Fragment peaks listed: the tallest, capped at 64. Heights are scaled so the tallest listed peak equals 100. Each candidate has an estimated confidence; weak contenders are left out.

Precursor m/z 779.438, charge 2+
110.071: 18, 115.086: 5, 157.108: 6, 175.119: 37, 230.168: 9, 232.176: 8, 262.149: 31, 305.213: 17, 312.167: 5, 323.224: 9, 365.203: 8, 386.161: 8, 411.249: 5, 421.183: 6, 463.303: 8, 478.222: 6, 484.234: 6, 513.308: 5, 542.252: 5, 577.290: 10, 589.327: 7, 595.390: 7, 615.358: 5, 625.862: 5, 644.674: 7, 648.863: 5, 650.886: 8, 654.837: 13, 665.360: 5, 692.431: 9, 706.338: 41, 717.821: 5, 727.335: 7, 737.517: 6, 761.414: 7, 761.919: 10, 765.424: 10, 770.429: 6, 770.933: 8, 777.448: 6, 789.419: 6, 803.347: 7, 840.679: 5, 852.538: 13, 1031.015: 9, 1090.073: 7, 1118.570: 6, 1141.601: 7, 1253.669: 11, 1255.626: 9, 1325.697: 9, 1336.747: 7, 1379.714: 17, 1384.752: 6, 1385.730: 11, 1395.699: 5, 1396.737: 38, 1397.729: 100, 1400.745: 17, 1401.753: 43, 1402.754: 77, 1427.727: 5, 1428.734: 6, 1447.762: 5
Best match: [TMTpro]-K[TMTpro]DEVSESR
Reliability: almost certain
Elemental formula: C53[13C]14H114N14[15N]4O23
Calculated mass: 1556.8655 Da
Intensity explained: 24%
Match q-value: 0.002
Protein's organism: Homo sapiens
Cleavage: one end was not made by the enzyme
Order not fixed by the main ion series: S5-E6
Annotated peaks:
mz,ion
157.108,y1-H2O
175.119,y1
262.149,y2
305.213,tag ion
478.222,y4
577.290,y5
648.863,b6++
706.338,y6
737.517,b1
770.429,p-H2O++
770.933,p-H2O++ iso1
803.347,y7-H2O
852.538,b2

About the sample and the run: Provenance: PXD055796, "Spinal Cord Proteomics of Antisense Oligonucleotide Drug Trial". Taxon: Homo sapiens. The peptides result from digestion with trypsin. Instrument used: Orbitrap Astral. Fragmentation used: HCD.